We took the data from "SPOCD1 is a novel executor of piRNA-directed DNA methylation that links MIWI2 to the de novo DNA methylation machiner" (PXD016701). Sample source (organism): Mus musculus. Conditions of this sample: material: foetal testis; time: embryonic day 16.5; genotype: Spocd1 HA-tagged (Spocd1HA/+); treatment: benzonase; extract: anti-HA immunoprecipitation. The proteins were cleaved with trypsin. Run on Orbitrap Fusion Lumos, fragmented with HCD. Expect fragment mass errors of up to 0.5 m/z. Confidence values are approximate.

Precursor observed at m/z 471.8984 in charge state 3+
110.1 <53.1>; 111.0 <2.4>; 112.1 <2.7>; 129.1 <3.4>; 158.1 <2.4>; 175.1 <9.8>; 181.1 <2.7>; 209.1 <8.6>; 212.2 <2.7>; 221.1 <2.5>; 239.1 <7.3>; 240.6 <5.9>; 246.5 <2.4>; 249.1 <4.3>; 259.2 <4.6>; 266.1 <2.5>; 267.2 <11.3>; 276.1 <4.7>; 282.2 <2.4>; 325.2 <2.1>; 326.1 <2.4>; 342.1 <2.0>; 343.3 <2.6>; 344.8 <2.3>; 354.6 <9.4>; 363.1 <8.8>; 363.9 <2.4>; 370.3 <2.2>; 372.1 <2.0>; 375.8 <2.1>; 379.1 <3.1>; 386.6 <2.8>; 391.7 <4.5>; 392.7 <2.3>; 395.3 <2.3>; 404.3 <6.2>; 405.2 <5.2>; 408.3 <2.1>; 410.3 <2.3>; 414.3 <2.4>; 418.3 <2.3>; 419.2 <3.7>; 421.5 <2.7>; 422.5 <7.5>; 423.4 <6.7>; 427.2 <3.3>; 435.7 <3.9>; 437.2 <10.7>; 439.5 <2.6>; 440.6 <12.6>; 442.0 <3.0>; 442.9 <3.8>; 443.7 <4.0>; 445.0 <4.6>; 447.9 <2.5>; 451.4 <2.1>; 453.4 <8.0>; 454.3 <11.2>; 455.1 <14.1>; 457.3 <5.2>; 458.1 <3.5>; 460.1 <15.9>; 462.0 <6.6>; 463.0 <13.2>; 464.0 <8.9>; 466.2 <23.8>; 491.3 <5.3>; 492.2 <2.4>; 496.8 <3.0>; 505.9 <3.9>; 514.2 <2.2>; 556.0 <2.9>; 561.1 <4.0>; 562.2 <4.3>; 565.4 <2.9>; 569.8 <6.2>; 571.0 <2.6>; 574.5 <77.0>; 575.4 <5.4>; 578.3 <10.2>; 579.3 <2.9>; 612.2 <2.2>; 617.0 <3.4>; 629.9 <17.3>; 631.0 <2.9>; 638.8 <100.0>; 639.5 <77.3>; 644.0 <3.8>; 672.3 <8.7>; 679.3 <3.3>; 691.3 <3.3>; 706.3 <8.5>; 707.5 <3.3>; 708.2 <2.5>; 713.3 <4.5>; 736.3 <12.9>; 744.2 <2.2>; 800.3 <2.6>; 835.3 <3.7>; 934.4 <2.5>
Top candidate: HEGRVEQSSQTR
Certainty: 99%
Mods: none; Molecular formula: C55H92N22O22; Precursor error: -1.6 ppm; Cleavages seen: 10 of 11; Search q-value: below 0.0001; Taxon: Mus musculus; Neutral mass: 1412.673 Da; Order taken from the database: G3-R4
Marked peaks: immonium H = 110.1, y1 = 175.1, a2 = 239.1, b2 = 267.2, y2 = 276.1, b6 2+ = 354.6, y3 = 404.3, b8-H2O 2+ = 453.4, parent-H2O 3+ = 466.2, y4 = 491.3, y10 2+ = 574.5, y5 = 578.3, y11-H2O 2+ = 629.9, y11 2+ = 638.8, y6 = 706.3, y6 13C = 707.5, y7 = 835.3, y8 = 934.4